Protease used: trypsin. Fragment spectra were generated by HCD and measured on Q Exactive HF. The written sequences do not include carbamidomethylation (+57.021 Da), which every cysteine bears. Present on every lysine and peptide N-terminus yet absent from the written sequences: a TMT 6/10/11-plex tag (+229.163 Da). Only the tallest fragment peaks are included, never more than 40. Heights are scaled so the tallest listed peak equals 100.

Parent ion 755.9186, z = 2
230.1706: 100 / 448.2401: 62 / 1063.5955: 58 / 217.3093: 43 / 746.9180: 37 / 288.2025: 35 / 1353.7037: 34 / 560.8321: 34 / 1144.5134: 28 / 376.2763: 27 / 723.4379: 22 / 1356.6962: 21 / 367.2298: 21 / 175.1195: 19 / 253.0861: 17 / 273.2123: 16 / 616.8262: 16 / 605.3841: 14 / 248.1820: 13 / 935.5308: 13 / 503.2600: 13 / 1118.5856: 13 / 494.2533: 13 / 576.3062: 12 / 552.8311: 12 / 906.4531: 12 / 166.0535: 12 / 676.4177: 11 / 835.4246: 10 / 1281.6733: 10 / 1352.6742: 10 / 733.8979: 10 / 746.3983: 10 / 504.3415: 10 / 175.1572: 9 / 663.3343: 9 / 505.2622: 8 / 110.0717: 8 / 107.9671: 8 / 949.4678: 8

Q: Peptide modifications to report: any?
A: Yes, record dioxidation on W1.

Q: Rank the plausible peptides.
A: W[Dioxidation]GASTAATQK
Certainty: fairly confident, 90%
Other possibilities: none

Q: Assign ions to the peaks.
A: cleaved tag at 230.1706, y1+ at 376.2763, b1+ at 448.2401, y2+ at 504.3415, b2+ at 505.2622, b3+ at 576.3062, y3+ at 605.3841, b4+ at 663.3343, y4+ at 676.4177, p-H2O++ at 746.9180, b6+ at 835.4246, b7+ at 906.4531, y7+ at 935.5308, y9+ at 1063.5955